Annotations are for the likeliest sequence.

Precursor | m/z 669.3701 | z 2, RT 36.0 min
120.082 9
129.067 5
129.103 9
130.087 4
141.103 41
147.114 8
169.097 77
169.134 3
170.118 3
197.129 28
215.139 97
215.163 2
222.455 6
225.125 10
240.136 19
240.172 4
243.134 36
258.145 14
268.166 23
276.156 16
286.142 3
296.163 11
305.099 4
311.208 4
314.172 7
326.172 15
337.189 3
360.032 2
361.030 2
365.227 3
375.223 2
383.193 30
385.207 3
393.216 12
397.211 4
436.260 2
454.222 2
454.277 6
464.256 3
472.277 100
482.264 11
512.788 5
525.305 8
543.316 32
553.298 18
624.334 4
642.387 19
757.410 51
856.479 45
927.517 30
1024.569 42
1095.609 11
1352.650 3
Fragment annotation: 147.114 -> y1 +K, 276.156 -> y2 +E, 375.223 -> y3 +V, 472.277 -> y4 +P, 543.316 -> y5 +A, 642.387 -> y6 +V, 757.410 -> y7 +D, 856.479 -> y8 +V, 927.517 -> y9 +A, 1024.569 -> y10 +P, 512.788 -> y10++, 1095.609 -> y11 +A, 243.134 -> b2 +EI, 314.172 -> b3 +A, 482.264 -> b5 +PA, 129.103 -> y1-H2O, 130.087 -> y1-NH3, 258.145 -> y2-H2O, 525.305 -> y5-H2O, 225.125 -> b2-H2O, 296.163 -> b3-H2O, 393.216 -> b4-H2O, 215.139 -> a2, 141.103 -> int(AP-CO), 169.097 -> int(AP), 169.134 -> int(PV-CO), 197.129 -> int(PV), 240.136 -> int(APA), 268.166 -> int(PAV), 286.142 -> int(AVD), 326.172 -> int(PVE), 383.193 -> int(PAVD), 385.207 -> int(AVDV), 397.211 -> int(APVE), 553.298 -> int(PAVDVA)
Best match: EIAPAVDVAPVEK
Certainty: 0.99
Chemical formula: C60H100N14O20 | Monoisotopic mass: 1336.7238 Da | Mass error: +1.4 ppm | Intensity explained: 93% | Bond coverage: 11 of 12 | Source protein: AMP-activated protein kinase glycogen-binding domain-containing protein (SMACR_07073, A0A8S8ZLW7) | Position in protein: 718-730 | Protein's organism: Sordaria macrospora | Order not shown by the fragments: E1-I2

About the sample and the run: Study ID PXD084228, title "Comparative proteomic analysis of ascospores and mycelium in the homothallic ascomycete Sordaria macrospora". In terms of species, the sample is from Sordaria macrospora. Experimental condition: genotype: wild type; medium: SWG medium. The protease used was trypsin. Fragment spectra were generated by HCD and measured on Q Exactive HF.